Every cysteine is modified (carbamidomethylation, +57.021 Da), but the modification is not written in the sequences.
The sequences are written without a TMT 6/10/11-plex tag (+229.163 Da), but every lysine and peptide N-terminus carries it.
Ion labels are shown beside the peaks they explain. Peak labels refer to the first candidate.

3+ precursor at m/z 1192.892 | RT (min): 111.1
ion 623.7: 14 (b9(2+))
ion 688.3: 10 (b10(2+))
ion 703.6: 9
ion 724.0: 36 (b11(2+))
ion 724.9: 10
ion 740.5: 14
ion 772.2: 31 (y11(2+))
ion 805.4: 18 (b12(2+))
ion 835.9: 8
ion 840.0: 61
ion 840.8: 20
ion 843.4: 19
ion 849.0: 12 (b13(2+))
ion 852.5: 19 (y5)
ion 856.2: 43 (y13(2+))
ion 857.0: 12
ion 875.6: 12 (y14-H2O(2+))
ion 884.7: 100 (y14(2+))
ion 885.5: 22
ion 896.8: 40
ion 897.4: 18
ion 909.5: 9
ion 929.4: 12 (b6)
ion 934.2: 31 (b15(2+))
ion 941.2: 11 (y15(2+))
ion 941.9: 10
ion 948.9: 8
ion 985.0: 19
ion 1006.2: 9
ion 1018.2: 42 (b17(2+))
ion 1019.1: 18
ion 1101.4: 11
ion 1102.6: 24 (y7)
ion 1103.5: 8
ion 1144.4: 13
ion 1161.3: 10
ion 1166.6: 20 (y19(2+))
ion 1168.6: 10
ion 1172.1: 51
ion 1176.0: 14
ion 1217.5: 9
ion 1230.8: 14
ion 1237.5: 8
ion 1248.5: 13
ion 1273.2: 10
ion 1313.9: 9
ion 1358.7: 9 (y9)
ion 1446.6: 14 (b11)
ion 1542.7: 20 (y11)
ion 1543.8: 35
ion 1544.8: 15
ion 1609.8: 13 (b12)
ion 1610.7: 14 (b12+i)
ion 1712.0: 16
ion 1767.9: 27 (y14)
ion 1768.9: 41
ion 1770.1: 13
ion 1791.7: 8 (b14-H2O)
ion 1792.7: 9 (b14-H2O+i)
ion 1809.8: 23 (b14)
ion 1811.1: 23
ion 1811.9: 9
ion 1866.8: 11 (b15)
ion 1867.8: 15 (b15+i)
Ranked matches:
#1 NSM[Oxidation]HVDMADEAYSIGPAPSQQSYLSM[Oxidation]EK 70%
#2 NSMHVDM[Oxidation]ADEAYSIGPAPSQQSYLSM[Oxidation]EK 20%
From protein: Methylcrotonoyl-CoA carboxylase subunit alpha, mitochondrial (MCCC1, Q96RQ3); Taxon: Homo sapiens; Measured neutral mass: 3575.654 Da

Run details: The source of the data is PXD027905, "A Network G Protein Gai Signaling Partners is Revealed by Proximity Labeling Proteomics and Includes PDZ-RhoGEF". Sample origin: Homo sapiens. Proteins were digested with trypsin. How were the spectra acquired? On Orbitrap Fusion, using CID. Fragment m/z values are accurate only to about 0.5.